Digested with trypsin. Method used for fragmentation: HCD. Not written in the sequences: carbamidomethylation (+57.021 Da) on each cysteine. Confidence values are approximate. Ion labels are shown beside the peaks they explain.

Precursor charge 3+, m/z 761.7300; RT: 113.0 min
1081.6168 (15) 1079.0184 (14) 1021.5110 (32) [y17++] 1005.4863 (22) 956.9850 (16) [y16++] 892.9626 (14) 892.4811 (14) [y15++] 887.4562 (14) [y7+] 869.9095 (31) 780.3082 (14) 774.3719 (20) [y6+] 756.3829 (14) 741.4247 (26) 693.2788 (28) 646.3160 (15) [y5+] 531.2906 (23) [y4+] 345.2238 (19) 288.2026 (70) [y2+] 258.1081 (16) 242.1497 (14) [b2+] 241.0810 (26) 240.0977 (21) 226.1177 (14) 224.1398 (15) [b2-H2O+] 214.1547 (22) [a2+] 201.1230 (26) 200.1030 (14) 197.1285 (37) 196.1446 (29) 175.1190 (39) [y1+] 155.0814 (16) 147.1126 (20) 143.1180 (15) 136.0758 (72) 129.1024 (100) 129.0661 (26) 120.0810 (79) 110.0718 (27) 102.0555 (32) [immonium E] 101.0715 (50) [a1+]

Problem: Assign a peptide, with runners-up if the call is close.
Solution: QLEEALRIQEGEIQDQDLR
Chance of being right: 90%

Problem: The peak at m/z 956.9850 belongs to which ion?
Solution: At m/z 956.9850 the ion is y16++, which denotes the last 16 residues (EALRIQEGEIQDQDLR), charge 2+.